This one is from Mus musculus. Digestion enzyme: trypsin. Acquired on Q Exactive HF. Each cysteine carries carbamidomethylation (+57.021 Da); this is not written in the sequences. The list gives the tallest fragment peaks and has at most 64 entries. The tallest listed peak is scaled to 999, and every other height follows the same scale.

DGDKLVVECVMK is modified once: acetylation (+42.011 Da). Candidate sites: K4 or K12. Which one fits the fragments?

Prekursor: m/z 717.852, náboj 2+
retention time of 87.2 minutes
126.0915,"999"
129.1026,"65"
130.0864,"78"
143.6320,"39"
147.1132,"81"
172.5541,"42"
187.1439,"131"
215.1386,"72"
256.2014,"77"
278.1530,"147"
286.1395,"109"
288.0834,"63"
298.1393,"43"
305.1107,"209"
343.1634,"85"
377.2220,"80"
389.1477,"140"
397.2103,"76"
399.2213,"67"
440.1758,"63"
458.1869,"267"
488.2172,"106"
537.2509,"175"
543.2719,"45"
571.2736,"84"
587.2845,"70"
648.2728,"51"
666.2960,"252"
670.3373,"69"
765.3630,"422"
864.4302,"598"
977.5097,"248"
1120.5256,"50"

When tested against b4 at 458.1869, y6 at 765.3630 and y7 at 864.4302, the placement at K4 holds and the placement at K12 does not. The site is K4: DGDK[Acetyl]LVVECVMK.

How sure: 99%
Explained peaks:
126.0915  K(ac)-NH3 immonium
129.1026  y1-H2O
130.0864  y1-NH3
147.1132  y1
278.1530  y2
286.1395  int(DK[Acetyl])
288.0834  b3
343.1634  int(GDK[Acetyl])
377.2220  y3
389.1477  int(VEC)
399.2213  int(DK[Acetyl]L)
440.1758  b4-H2O
458.1869  b4
488.2172  int(VVEC)
537.2509  y4
571.2736  b5
666.2960  y5
670.3373  b6
765.3630  y6
864.4302  y7
977.5097  y8